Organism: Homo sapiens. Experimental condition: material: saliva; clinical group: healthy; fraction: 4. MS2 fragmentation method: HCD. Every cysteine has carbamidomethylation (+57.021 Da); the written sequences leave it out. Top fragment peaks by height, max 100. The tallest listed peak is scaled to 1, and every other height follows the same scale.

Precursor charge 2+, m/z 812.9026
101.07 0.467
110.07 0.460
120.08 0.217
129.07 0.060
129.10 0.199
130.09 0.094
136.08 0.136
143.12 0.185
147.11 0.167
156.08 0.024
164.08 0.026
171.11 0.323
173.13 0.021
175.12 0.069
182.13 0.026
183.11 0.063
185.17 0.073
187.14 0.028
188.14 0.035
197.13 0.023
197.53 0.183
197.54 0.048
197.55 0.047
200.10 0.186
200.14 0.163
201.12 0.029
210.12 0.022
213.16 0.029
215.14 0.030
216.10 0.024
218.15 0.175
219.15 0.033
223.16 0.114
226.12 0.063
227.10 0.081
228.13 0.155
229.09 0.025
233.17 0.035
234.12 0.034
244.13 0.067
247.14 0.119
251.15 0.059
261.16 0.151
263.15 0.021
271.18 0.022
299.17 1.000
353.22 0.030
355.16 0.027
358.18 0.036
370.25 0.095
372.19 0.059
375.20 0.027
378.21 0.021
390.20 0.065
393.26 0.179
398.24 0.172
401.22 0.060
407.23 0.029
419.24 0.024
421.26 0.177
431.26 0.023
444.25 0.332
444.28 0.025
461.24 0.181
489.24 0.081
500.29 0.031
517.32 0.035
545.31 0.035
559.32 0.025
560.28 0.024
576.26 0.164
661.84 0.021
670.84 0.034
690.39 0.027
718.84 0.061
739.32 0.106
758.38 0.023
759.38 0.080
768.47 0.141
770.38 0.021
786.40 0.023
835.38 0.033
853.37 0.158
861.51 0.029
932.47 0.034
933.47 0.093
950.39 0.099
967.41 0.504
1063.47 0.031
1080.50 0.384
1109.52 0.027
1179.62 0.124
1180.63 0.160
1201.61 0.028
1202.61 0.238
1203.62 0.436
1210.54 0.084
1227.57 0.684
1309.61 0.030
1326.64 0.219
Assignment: VAQVFLNNYDAENK
Estimated confidence: 99%
PTMs: none
Precursor mass error: +0.8 ppm
Intensity explained: 60%
Protein: Myeloblastin (PRTN3, P24158)
Position in protein: 102-115
Taxon: Homo sapiens
Peak labels:
* 101.07 = imm Q
* 120.08 = imm F
* 129.10 = y1-18
* 130.09 = y1-17
* 136.08 = imm Y
* 143.12 = a2
* 147.11 = y1
* 171.11 = b2
* 200.10 = AQ internal
* 200.14 = QV-28 internal
* 219.15 = VF-28 internal
* 228.13 = QV internal
* 229.09 = NN internal
* 244.13 = y2-17
* 247.14 = VF internal
* 261.16 = y2
* 271.18 = a3
* 299.17 = b3
* 370.25 = a4
* 372.19 = y3-18
* 375.20 = QVF internal
* 390.20 = y3
* 398.24 = b4
* 461.24 = y4
* 517.32 = a5
* 545.31 = b5
* 576.26 = y5
* 718.84 = y12-18^2
* 739.32 = y6
* 853.37 = y7
* 950.39 = y8-17
* 967.41 = y8
* 1063.47 = y9-17
* 1080.50 = y9
* 1210.54 = y10-17
* 1227.57 = y10
* 1309.61 = y11-17
* 1326.64 = y11